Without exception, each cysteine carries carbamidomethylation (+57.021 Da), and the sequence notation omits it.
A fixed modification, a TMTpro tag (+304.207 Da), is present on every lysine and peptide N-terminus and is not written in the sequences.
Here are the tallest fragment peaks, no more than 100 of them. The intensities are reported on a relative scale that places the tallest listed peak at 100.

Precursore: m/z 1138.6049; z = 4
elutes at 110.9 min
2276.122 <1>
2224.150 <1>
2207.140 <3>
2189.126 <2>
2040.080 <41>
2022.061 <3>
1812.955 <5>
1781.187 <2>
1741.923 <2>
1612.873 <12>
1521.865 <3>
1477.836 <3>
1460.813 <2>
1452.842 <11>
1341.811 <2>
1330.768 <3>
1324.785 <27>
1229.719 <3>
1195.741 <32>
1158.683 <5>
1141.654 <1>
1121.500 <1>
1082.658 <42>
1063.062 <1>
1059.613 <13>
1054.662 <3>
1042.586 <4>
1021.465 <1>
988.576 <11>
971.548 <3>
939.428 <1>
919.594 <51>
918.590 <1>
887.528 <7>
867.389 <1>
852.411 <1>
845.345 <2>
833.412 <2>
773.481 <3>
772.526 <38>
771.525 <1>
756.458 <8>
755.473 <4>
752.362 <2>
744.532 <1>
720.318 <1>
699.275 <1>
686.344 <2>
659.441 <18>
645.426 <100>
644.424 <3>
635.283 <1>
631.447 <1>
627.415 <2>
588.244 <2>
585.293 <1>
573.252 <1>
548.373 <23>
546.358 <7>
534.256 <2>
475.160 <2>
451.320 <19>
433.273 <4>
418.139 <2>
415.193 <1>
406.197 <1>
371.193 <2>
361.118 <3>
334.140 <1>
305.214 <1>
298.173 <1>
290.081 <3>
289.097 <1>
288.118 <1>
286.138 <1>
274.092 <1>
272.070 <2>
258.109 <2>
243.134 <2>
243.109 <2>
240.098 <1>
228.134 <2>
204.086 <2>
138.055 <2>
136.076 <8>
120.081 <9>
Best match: QLLLFYLEQCEANLTTLTDAVDAFFTAVATNQPPK
Confidence: 99%
PTMs: only the fixed ones
Chemical formula: C195[13C]14H326N44[15N]4O62S
Calculated monoisotopic mass: 4550.3904 Da
Precursor error: +0.0 ppm
Intensity explained: 92%
Cleavages seen: 24 of 34
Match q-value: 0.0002
Protein's organism: Rattus norvegicus
Stretches of unproven order: N13-L14, T15-F24
Peak labels: [(451.320, "y1"), (548.373, "y2"), (645.426, "y3"), (773.481, "y4"), (887.528, "y5"), (988.576, "y6"), (1059.613, "y7"), (1158.683, "y8"), (1229.719, "y9"), (1330.768, "y10"), (1477.836, "y11"), (433.273, "b1"), (546.358, "b2"), (659.441, "b3"), (772.526, "b4"), (919.594, "b5"), (1082.658, "b6"), (1195.741, "b7"), (1324.785, "b8"), (1452.842, "b9"), (1612.873, "b10"), (1741.923, "b11"), (1812.955, "b12"), (2040.080, "b14"), (627.415, "y3-H2O"), (755.473, "y4-H2O"), (756.458, "y4-NH3"), (971.548, "y6-NH3"), (1042.586, "y7-NH3"), (1141.654, "y8-NH3"), (1460.813, "y11-NH3"), (2022.061, "b14-H2O"), (2224.150, "b16-H2O"), (631.447, "a3"), (744.532, "a4"), (1054.662, "a6"), (228.134, "internal NL"), (240.098, "internal EQ-H2O"), (243.109, "internal NQ"), (243.134, "internal LE"), (258.109, "internal EQ"), (272.070, "internal CE-H2O"), (286.138, "internal DAV"), (288.118, "internal TDA"), (289.097, "internal QC"), (290.081, "internal CE"), (334.140, "internal DAF"), (361.118, "internal CEA"), (371.193, "internal LEQ"), (406.197, "internal YLE"), (415.193, "internal ATNQ"), (418.139, "internal EQC"), (475.160, "internal CEAN"), (534.256, "internal YLEQ"), (120.081, "imm(F)"), (136.076, "imm(Y)"), (305.214, "whole tag")]

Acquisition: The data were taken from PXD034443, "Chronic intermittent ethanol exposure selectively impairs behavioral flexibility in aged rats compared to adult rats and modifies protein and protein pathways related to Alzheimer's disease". The sample under study is from Rattus norvegicus. The sample: material: hippocampus; time: young adult (8 weeks old at start); tmt mix: ethanol gavage and water gavage rats; fraction: 1. Peptides were generated by digestion with trypsin. MS used: Q Exactive HF.